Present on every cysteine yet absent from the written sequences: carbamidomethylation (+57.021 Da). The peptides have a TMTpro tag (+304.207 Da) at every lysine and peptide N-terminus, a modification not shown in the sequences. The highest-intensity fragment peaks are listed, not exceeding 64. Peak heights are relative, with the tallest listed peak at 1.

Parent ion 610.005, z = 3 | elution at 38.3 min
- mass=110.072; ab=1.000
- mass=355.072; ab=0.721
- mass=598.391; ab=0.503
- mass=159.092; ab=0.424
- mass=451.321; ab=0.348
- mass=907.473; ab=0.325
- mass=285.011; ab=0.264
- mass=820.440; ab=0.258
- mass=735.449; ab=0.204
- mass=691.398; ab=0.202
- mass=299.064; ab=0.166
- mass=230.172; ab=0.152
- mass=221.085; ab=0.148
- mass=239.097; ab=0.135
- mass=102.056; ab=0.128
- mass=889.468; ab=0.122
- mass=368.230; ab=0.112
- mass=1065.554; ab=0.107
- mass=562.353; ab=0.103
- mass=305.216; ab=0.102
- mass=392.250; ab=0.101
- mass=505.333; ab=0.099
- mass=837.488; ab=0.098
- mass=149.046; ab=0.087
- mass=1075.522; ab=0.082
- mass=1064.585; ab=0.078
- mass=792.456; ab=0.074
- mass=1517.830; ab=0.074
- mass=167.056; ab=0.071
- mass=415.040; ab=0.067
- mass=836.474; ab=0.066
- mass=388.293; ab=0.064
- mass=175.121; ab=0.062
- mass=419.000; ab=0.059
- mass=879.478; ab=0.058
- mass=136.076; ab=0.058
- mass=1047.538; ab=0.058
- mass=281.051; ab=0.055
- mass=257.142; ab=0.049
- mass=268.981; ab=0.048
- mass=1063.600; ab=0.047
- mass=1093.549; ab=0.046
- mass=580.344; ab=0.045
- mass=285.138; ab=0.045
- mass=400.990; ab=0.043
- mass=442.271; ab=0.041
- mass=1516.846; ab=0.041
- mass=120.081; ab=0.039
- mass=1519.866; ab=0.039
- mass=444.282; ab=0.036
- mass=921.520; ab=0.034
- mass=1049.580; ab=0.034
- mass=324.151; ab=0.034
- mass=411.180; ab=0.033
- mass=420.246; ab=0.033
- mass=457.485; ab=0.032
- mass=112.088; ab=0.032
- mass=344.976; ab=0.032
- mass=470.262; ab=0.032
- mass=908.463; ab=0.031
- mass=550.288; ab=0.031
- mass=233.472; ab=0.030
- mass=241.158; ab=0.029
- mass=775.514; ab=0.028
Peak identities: H immonium = 110.07, y2+ = 598.39, W immonium = 159.09, y1+ = 451.32, b6+ = 907.47, b5+ = 820.44, y3+ = 735.45, b4+ = 691.40, E immonium = 102.06, b6-H2O+ = 889.47, y3++ = 368.23, a7+ = 1065.55, b3+ = 562.35, cleaved tag = 305.22, b1+ = 392.25, b2+ = 505.33, a6+ = 879.48, internal HF-CO = 257.14, b7+ = 1093.55, internal HF = 285.14, F immonium = 120.08, internal SWH = 411.18
Proposed peptide: SLGEESWHFK
Conf.: 0.99
Calculated monoisotopic mass: 1826.9812 Da
Backbone bonds with an ion: 9 of 9
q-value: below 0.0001
Observed mass: 1826.993 Da
Residues whose order the peaks leave open: none

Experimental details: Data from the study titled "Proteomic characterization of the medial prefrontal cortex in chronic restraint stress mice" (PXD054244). Sample: Mus musculus. The sample: material: medial prefrontal cortex. The digesting enzyme was trypsin. The mass spectrometer was Orbitrap Fusion Lumos.